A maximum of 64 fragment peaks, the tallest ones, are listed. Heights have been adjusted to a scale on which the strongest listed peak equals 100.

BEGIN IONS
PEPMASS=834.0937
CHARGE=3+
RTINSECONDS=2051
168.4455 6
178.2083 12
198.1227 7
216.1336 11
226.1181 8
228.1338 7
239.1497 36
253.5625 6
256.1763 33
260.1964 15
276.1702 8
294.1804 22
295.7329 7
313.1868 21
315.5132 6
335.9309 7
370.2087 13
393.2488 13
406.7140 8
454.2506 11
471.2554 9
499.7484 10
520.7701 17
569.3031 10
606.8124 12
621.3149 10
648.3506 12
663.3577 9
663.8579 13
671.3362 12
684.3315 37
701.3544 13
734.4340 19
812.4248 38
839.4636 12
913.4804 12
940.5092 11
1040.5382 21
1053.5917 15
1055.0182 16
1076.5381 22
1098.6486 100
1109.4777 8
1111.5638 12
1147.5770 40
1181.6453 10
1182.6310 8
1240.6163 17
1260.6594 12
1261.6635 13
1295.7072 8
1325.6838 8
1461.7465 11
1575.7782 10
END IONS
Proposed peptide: VRPSEDKIDAEIAYNKYDVFK (99%)
Monoisotopic mass: 2499.2646 Da; Error: -2.1 ppm; Backbone bonds with an ion: 14 of 20; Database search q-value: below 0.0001; Residues whose order the peaks leave open: V1-R2, P3-E5, N15-K16, Y17-D18, F20-K21
Peak identities:
b2-NH3: 239.1497
b2: 256.1763
y2-H2O: 276.1702
y2: 294.1804
y3: 393.2488
b7(2+): 406.7140
b8-H2O(2+): 454.2506
b9(2+): 520.7701
b5: 569.3031
y5: 671.3362
b6: 684.3315
b7: 812.4248
y7: 913.4804
b9: 1040.5382
y8: 1076.5381
b10: 1111.5638
y9: 1147.5770
b11: 1240.6163
y10: 1260.6594
y10+i: 1261.6635
y13: 1575.7782
Probably mixed in: VTGPSKPSSVIQNIIK/2 at m/z 834.49, with y2 260.1964, b10 940.5092, b11 1053.5917, y10 1098.6486, b12 1181.6453

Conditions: Material from Flavobacterium johnsoniae UW101 was analysed. Sample conditions: strain: UW101; extract: SDS-PAGE gel bands, trypsin digest. The digesting enzyme was trypsin. The measurements were made on Orbitrap Fusion Lumos.